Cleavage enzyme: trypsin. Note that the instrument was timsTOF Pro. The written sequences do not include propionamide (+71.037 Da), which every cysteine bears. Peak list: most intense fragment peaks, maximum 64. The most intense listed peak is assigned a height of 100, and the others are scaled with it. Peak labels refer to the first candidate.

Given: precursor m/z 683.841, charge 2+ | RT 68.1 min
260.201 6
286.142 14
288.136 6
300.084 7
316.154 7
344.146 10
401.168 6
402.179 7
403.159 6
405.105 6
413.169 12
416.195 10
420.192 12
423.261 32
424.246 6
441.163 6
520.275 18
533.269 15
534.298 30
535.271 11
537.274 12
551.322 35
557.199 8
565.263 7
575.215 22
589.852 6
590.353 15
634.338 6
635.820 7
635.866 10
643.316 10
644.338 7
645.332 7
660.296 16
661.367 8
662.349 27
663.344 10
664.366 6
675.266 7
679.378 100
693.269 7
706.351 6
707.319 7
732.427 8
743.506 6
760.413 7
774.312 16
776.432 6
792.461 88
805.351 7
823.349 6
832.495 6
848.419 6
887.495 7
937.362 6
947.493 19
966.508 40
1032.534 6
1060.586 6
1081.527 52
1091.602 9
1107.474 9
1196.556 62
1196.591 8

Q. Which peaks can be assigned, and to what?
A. 260.201 y2 +IK, 423.261 y3 +Y, 551.322 y4 +Q, 679.378 y5 +Q, 792.461 y6 +L, 966.508 y7 +C, 1081.527 y8 +D, 1196.556 y9 +D, 286.142 b3 +GLD, 401.168 b4 +D, 575.215 b5 +C, 1107.474 b9, 534.298 y4-NH3, 662.349 y5-NH3, 557.199 b5-H2O, 288.136 CL internal, 344.146 LDD internal, 405.105 DDC internal, 416.195 CLQ internal, 420.192 QQY internal, 533.269 LQQY internal

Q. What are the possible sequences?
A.
* GLDDCLQQYIK [0.99]

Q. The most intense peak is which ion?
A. mz=679.378; ion=y5; description=the last 5 residues (QQYIK), charge 1+

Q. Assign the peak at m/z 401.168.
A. Ion b4 is the peak at m/z 401.168: the first 4 residues (GLDD), charge 1+.

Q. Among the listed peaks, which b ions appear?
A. b3, b4, b5 and b9.

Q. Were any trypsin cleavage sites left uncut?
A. No missed sites.